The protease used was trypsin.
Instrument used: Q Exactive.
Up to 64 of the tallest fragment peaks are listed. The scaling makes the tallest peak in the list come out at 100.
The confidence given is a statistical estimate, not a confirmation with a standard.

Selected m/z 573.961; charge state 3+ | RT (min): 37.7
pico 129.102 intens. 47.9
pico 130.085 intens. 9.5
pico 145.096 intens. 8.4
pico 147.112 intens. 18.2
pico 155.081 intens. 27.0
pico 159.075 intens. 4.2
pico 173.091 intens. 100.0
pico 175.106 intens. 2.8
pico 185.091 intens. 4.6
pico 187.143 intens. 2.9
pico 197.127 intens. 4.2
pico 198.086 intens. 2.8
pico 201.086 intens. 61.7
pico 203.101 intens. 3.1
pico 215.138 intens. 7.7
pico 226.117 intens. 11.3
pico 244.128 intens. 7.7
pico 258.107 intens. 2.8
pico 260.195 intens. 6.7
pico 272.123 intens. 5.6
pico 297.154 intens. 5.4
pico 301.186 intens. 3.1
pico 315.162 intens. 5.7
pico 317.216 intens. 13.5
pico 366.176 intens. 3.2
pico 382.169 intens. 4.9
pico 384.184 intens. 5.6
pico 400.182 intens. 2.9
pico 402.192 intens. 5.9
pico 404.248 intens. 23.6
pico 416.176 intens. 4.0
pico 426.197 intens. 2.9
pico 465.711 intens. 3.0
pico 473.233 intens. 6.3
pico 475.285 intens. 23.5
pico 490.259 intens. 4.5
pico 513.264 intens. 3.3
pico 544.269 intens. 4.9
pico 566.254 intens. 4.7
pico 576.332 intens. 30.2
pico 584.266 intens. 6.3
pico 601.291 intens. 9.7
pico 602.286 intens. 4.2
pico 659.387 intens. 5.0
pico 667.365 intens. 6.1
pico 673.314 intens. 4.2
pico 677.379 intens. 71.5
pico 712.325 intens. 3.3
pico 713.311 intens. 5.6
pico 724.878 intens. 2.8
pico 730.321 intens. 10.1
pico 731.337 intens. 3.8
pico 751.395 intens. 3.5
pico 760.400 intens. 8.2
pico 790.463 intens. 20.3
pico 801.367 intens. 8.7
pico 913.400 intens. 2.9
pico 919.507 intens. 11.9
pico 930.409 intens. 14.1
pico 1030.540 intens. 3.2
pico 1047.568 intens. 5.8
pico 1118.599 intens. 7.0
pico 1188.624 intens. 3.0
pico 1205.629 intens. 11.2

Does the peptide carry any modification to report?
No, there is none to report.

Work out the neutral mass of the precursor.
1718.861 Da; that is (m/z − 1.00728) times 3.

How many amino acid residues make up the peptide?
It has 17 residues.

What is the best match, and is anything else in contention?
AEADKSAQEITTASGLK (0.99)

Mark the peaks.
a2 173.091
y7 677.379
b2 201.086
y1-H2O 129.102
y6 576.332
y4 404.248
y5 475.285
y8 790.463
y1 147.112
b9 930.409
y3 317.216
y9 919.507
y12 1205.629
y1-NH3 130.085
b8 801.367
y15++ 760.400
int(IT) 215.138
a3 244.128
y11 1118.599
y2 260.195
b6-H2O 584.266
y13++ 667.365
y10 1047.568
int(ADK) 315.162
b3 272.123
int(TT-H2O) 185.091
int(SA) 159.075
int(IT-H2O) 197.127
b7 673.314
int(SAQE) 416.176
y15-H2O++ 751.395
y10-NH3 1030.540
int(TT) 203.101
b9++ 465.711
int(IT-CO) 187.143
y14++ 724.878
int(TT-CO) 175.106
int(QE) 258.107

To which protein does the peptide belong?
Peptidyl-prolyl cis-trans isomerase (fbp, A0A0K2G7T4), residues 27 to 43.